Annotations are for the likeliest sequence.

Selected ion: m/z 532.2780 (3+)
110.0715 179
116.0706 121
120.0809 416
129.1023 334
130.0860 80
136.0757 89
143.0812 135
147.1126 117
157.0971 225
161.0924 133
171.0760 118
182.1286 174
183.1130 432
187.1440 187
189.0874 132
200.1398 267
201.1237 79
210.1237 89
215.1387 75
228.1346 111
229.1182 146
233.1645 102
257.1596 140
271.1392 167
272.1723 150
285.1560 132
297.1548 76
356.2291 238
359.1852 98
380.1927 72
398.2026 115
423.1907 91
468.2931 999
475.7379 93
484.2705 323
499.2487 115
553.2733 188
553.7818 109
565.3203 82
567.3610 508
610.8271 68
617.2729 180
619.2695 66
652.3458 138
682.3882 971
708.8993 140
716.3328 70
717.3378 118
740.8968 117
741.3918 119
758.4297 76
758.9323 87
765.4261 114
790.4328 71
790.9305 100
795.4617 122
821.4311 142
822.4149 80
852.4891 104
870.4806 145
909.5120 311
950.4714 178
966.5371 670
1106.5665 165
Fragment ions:
| m/z | ion |
|---|---|
| 120.0809 | F immonium |
| 129.1023 | y1-H2O |
| 950.4714 | y8 |
| 1106.5665 | y10 |
| 229.1182 | b2 |
| 821.4311 | y7 |
| 147.1126 | y1 |
| 553.7818 | y10++ |
| 475.7379 | y8++ |
| 136.0757 | Y immonium |
| 130.0860 | y1-NH3 |
| 201.1237 | a2 |
Interpretation: LDFIGVEGSNYPRK, 90%
Chemical formula: C72H111N19O22
Calculated monoisotopic mass: 1593.8151 Da
Explained intensity: 17%
Protein's organism: Mus musculus
Residues the ladder does not order: L1-D2, F3-I4, G5-V6, G8-R13

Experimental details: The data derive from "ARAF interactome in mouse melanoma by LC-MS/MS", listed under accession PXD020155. Biological source: Mus musculus. The study asks which proteins bind ARAF in NRAS-mutated mouse melanoma cells. Endogenous ARAF was immunoprecipitated from ARAF-only cells (BRAF and CRAF double knockout, 5 replicates) and from control cells with shRNA knockdown of ARAF (4 replicates). The immune complexes were compared by label-free quantitative LC-MS/MS. Experimental condition: strain: NRAS-mutated mouse melanoma cells; material: cultured melanoma cells; medium: HAM F-12 with 10% fetal bovine serum; extract: anti-ARAF immunoprecipitation, on-bead tryptic digest. The digest was prepared with trypsin. Acquisition: HCD on Q Exactive HF-X.